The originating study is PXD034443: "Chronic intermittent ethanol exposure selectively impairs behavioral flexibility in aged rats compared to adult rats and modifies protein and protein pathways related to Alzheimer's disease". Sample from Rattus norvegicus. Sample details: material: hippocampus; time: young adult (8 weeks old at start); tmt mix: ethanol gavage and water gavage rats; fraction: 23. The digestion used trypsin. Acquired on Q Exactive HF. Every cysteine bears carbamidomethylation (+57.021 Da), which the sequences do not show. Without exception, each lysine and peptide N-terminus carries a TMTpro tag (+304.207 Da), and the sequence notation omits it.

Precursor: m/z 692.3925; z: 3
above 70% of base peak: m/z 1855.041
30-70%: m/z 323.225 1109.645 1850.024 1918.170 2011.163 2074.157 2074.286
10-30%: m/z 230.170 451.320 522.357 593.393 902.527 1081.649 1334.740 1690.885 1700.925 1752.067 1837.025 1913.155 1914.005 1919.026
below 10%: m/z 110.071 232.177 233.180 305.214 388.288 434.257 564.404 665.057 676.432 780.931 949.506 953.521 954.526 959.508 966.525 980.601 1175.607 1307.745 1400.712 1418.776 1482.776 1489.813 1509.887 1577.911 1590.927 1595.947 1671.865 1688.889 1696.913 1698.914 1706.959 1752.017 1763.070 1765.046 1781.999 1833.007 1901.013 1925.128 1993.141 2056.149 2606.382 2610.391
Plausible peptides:
1) EKNEPEM[Oxidation]AAK, probability 90%
Modifications: oxidation on M7
Error: +0.3 ppm
Intensity explained: 20%
From protein: Alpha-2-macroglobulin receptor-associated protein (Lrpap1, Q99068)
Organism: Rattus norvegicus
Residues the ladder does not order: K2-N3, P5-M7
Assignments: 451.320 is y1 +K, 522.357 is y2 +A, 593.393 is y3 +A, 966.525 is y6 +PEM[Oxidation], 434.257 is b1 +E, 980.601 is b3 +KN, 1109.645 is b4 +E, 1482.776 is b7 +PEM[Oxidation], 676.432 is y4-CH4SO, 902.527 is y6-CH4SO, 949.506 is y6-NH3, 1577.911 is y9-CH4SO, 1418.776 is b7-CH4SO, 1489.813 is b8-CH4SO, 1081.649 is a4, 305.214 is intact tag